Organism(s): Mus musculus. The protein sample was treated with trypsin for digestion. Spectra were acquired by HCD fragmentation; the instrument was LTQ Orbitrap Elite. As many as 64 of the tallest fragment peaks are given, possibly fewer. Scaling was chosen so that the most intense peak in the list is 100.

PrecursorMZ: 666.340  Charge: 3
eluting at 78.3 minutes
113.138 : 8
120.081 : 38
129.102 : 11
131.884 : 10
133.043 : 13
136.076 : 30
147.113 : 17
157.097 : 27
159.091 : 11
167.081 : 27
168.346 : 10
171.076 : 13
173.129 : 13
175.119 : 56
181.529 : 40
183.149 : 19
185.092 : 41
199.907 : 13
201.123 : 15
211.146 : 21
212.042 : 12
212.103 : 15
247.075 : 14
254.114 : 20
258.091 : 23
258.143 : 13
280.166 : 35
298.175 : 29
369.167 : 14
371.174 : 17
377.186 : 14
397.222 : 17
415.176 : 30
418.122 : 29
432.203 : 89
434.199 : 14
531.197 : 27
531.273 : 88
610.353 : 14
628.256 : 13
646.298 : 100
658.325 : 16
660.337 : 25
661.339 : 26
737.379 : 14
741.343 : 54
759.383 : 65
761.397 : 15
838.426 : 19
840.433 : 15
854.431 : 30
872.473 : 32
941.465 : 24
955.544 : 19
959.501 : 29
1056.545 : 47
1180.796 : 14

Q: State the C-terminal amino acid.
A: Residue: arginine (R).

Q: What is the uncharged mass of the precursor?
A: In daltons, 1995.998, from (m/z − 1.00728) × 3.

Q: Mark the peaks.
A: y1 +R 175.12, y3 +PC(+57.02) 432.20, y4 +V 531.27, y5 +D 646.30, y6 +L 759.38, y7 +L 872.47, y8 +S 959.50, y9 +P 1056.55, b2 +C(+57.02)P 258.09, b3 +C(+57.02) 418.12, b4 +L 531.20, b5 +P 628.26, b6 +L 741.34, b7 +L 854.43, b8 +S 941.47, y3-17 415.18, a1 133.04, p-18^3 660.34, internal-SP-28 157.10, internal-SP-18 167.08, internal-LS-28 173.13, internal-LP-28 183.15, internal-SP 185.09, internal-LS 201.12, internal-LP 211.15, internal-LSP-18 280.17, internal-LSP 298.18, internal-PC(+57.02)L 371.17

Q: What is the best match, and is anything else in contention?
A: C(+57.02)PC(+57.02)LPLLSPSLLDVPC(+57.02)R
Estimated probability: 0.99

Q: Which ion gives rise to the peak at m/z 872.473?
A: The peak at m/z 872.473 is assigned to y7, which represents the last 7 residues (LLDVPCR), charge 1+.

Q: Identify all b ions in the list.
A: b2, b3, b4, b5, b6, b7 and b8.

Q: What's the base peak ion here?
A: You are looking at y5 at m/z 646.298, which corresponds to the last 5 residues (DVPCR), charge 1+.